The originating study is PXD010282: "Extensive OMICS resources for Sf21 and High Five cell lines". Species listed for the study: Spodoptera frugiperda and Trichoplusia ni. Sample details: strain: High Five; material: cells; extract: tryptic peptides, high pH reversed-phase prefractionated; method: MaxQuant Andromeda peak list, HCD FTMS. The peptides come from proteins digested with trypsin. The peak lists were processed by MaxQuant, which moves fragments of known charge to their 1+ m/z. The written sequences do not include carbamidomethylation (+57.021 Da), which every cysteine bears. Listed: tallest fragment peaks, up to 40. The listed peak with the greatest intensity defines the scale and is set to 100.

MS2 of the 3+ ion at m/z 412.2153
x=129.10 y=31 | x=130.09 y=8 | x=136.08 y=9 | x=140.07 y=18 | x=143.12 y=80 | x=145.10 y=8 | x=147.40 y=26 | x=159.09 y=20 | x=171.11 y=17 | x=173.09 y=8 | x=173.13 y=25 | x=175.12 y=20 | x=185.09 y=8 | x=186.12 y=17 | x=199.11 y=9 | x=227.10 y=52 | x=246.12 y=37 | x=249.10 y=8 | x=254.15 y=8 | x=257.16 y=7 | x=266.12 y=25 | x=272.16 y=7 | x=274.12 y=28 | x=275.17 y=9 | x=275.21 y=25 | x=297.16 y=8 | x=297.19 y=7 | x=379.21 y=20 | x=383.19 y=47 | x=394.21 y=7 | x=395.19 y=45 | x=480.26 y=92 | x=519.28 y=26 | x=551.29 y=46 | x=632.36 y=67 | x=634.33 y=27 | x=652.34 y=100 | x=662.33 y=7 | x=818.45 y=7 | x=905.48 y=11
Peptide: ETVSWIEDKK
Match probability: 0.99
Modified residues: none | Molecular formula: C55H87N13O19 | Mass error: -0.0 ppm | Explained intensity: 19% | Bonds covered: 5 of 9 | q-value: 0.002 | Precursor neutral mass: 1233.624 Da | Order taken from the database: E1-V3, E7-D8
Peak assignments:
y1-H2O: 129.10
y1-NH3: 130.09
immonium W: 159.09
y2: 275.21
y4: 519.28
y5: 632.36
y6: 818.45
y7: 905.48